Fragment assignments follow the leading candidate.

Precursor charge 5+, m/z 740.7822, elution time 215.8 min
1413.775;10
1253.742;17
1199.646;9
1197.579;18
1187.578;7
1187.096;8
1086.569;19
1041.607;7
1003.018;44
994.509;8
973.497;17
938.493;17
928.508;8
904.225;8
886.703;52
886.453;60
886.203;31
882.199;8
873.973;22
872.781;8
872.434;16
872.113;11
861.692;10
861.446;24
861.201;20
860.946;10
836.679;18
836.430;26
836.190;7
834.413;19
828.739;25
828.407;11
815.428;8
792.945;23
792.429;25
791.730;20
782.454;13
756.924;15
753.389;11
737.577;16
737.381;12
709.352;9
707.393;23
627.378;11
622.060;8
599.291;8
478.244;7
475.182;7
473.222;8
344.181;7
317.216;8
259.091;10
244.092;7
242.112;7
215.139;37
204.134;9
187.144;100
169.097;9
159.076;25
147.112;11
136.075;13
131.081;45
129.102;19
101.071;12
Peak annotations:
immonium Q 101.071
y1-18 129.102
a2 131.081
immonium Y 136.075
y1 147.112
b2 159.076
b3-18 242.112
b9-18^2+ 478.244
precursor-17^5+ 737.381
precursor-17^5+ M+1 737.577
y20^3+ 753.389
y8 782.454
y21^3+ 791.730
y22^3+ 834.413
y23^3+ 872.113
b9 973.497
b10 1086.569
y21^2+ 1187.096
b11 1199.646
Top candidate: SATVTRLEDLLQDAQDEKEQLNEYKGHLSGLAK (prob. 90%)
PTMs: none
Matched intensity: 26%
Cleavages seen: 8 of 32
Protein match: Plectin (PLEC, Q15149)
Position in protein: 891-923
Protein's organism: Homo sapiens
Order taken from the database: S1-A2, T3-D9, A14-K25, G26-A32

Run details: Sample from Homo sapiens. Recorded for this sample: material: cell line; strain: OVCA433. Digested with trypsin. MS2 fragmentation method: HCD.